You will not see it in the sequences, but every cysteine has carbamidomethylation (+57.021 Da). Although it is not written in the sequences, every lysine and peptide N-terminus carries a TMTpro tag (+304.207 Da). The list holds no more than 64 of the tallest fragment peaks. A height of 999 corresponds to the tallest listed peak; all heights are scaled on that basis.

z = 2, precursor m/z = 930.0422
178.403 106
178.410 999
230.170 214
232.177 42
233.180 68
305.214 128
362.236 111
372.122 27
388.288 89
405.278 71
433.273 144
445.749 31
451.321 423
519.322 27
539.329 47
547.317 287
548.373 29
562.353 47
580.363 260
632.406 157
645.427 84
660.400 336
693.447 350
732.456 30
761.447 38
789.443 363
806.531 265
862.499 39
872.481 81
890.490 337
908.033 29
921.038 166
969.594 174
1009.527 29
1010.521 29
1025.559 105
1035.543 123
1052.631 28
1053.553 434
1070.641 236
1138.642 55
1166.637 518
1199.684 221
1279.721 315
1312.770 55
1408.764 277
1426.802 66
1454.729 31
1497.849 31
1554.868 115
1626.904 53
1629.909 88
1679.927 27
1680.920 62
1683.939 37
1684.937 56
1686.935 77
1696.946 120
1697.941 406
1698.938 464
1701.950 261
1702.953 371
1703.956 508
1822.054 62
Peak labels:
451.321 → y1
580.363 → y2
693.447 → y3
806.531 → y4
969.594 → y5
1070.641 → y6
1199.684 → y7
1312.770 → y8
1426.802 → y9
1497.849 → y10
362.236 → b1
433.273 → b2
547.317 → b3
660.400 → b4
789.443 → b5
890.490 → b6
1053.553 → b7
1166.637 → b8
1279.721 → b9
1408.764 → b10
562.353 → y2-H2O
1052.631 → y6-H2O
872.481 → b6-H2O
1035.543 → b7-H2O
405.278 → a2
519.322 → a3
632.406 → a4
761.447 → a5
862.499 → a6
1025.559 → a7
1138.642 → a8
921.038 → precursor-H2O^2
305.214 → tag ion
Proposed peptide: GANIETYLLEK
Certainty: 0.99
PTMs: only the fixed ones | Elemental formula: C72[13C]14H141N15[15N]4O25 | Precursor error: +0.1 ppm | Intensity explained: 58% | Neutral mass: 1858.070 Da | Cleavage: one end was not made by the enzyme

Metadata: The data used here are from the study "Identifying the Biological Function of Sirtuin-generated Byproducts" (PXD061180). Species of origin: Homo sapiens. Recorded for this sample: strain: HCT116; material: cell lysate; extract: soluble fraction after 48-58 °C heat gradient; multiplexed treatments: water control, O-acetyl-ADP-ribose, ADP-ribose, nicotinamide, NAD, AMP (1 mM each). Digestion enzyme: trypsin. Acquisition: HCD on Orbitrap Fusion Lumos.